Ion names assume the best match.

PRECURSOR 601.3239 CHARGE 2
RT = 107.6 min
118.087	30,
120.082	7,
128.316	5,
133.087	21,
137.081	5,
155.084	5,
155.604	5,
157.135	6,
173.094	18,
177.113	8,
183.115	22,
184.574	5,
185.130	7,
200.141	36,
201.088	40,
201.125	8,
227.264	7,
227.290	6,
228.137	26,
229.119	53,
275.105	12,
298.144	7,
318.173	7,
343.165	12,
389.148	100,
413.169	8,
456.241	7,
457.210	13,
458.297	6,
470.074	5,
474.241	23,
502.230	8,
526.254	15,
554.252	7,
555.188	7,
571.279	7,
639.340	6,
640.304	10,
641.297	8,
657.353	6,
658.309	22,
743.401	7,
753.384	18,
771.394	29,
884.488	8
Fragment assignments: {"118.087": "y1 +V", "318.173": "y3 +AE", "228.137": "b2 +NL", "343.165": "b3 +D", "456.241": "b4 +L", "571.279": "b5 +D", "658.309": "b6 +S", "771.394": "b7 +I", "884.488": "b8 +I", "229.119": "y2-H2O", "554.252": "b5-NH3", "640.304": "b6-H2O", "753.384": "b7-H2O", "200.141": "a2", "743.401": "a7"}
Peptide: NLDLDSIIAEV
Confidence: 99%
Not ruled out: none close
Mods: none; Calculated mass: 1200.6238 Da; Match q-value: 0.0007; Termini: one end was not made by the enzyme; Order not shown by the fragments: N1-L2, A9-E10

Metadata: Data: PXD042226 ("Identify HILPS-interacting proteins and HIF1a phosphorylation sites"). Source species: Homo sapiens. Recorded for this sample: material: RNA pull-down eluate; treatment: bait: biotinylated sense HILPS RNA. Cleavage enzyme: trypsin. The mass spectrometer used was Q Exactive, with HCD as the fragmentation method.